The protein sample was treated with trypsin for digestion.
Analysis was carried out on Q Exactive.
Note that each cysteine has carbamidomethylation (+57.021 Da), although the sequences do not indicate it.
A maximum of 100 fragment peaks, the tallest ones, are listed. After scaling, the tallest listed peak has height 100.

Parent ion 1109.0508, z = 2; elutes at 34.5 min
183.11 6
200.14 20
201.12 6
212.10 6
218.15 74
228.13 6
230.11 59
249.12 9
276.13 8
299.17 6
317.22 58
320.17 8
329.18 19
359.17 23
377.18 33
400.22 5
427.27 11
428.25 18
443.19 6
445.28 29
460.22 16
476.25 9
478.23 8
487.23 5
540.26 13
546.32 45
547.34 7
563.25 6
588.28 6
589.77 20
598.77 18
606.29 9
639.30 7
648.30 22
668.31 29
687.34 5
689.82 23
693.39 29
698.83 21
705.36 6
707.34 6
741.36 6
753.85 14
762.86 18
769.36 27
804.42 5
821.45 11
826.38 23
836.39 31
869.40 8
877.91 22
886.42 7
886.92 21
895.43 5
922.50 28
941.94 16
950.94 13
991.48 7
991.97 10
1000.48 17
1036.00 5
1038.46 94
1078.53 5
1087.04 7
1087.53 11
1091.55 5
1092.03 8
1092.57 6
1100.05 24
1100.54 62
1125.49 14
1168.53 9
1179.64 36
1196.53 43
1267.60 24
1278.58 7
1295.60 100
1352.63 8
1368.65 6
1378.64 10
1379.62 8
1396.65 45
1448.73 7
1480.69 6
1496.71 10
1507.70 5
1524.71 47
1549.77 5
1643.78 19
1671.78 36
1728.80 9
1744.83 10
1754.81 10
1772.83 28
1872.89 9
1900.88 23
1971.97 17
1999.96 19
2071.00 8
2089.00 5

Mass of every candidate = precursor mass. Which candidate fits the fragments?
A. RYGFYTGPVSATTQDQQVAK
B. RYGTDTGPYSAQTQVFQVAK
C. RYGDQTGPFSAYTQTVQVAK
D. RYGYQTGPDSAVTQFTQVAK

D. Compare the matched b and y ions: 12 for A, 12 for B, 12 for C and 36 for D.

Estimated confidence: very strong
Fragment annotation: 1295.60 (b12), 1038.46 (b9), 218.15 (y2), 1100.54 (parent-NH3^2), 230.11 (int. QT), 317.22 (y3), 1524.71 (b14), 1396.65 (b13), 546.32 (y5), 1196.53 (b11), 1671.78 (b15), 1179.64 (y11), 377.18 (int. TQF), 836.39 (b15^2), 693.39 (y6), 668.31 (b5), 445.28 (y4), 1772.83 (b16), 922.50 (y8), 769.36 (b6), 1100.05 (parent-H2O^2), 1267.60 (a12), 1900.88 (b17), 689.82 (b13-H2O^2), 826.38 (b7), 359.17 (int. TQF-H2O), 877.91 (b16-H2O^2), 648.30 (b12^2), 698.83 (b13^2), 886.92 (b16^2), 200.14 (y2-H2O), 589.77 (b11-H2O^2), 1999.96 (b18), 1643.78 (a15), 329.18 (int. VTQ), 428.25 (y4-NH3), 598.77 (b11^2), 762.86 (b14^2), 1971.97 (a18), 1000.48 (b18^2), 941.94 (b17-H2O^2), 1125.49 (b10), 753.85 (b14-H2O^2), 540.26 (b4), 950.94 (b17^2), 821.45 (y7), 427.27 (y4-H2O), 1744.83 (a16), 1496.71 (a14), 1378.64 (b13-H2O), 1754.81 (b16-H2O), 991.97 (b18-NH3^2), 476.25 (int. VTQF), 1872.89 (a17), 249.12 (int. FT), 1168.53 (a11), 2071.00 (b19), 320.17 (b2), 478.23 (int. TQFT), 1379.62 (b13-NH3), 276.13 (int. QF), 1448.73 (y14), 1278.58 (b12-NH3), 639.30 (b12-H2O^2), 991.48 (b18-H2O^2), 212.10 (int. QT-H2O), 1368.65 (a13), 741.36 (a6), 201.12 (y2-NH3), 228.13 (int. QV), 563.25 (b10^2), 299.17 (int. QVA), 400.22 (int. AVTQ), 1549.77 (y15), 804.42 (y7-NH3), 1036.00 (b19^2)